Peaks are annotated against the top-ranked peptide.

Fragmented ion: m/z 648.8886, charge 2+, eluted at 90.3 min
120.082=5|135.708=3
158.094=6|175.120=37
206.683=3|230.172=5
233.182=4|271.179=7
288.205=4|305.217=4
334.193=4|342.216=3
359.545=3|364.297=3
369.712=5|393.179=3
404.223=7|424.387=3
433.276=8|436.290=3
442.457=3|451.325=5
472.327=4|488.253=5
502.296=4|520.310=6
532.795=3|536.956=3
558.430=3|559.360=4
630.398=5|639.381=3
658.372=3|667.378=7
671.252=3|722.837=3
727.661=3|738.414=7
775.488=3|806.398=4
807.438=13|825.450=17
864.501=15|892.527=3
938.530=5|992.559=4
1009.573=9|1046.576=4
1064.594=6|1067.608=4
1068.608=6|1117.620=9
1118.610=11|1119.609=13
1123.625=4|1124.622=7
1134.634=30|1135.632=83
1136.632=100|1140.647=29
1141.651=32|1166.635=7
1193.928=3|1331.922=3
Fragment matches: y1 +R = 175.120, y2 +L = 288.205, y4 +LA = 472.327, y5 +S = 559.360, y6 +A = 630.398, y8 +SF = 864.501, b1 +[TMTpro]-Q = 433.276, b2 +S = 520.310, b3 +F = 667.378, b4 +A = 738.414, b5 +S = 825.450, b6 +L = 938.530, b7 +A = 1009.573, y1-NH3 = 158.094, y2-NH3 = 271.179, y3-NH3 = 342.216, b2-H2O = 502.296, b5-H2O = 807.438, a3 = 639.381, int. SFAS = 393.179, imm(F) = 120.082, whole tag = 305.217
Sequence: [TMTpro]-QSFASLALR
Certainty: almost certain, 99%
Mods: a TMTpro tag on the N-terminus | Elemental formula: C52[13C]7H98N14[15N]2O16 | Intensity explained: 29% | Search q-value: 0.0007 | From protein: Ankyrin-3 (Ank3, G5E8K5) | Location: 1450-1458 | Order not shown by the fragments: none

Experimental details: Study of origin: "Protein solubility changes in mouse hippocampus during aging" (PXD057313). The biological source of the sample is Mus musculus. For digestion, trypsin was used. For these measurements the instrument was Orbitrap Exploris 480 and fragmentation was done by HCD.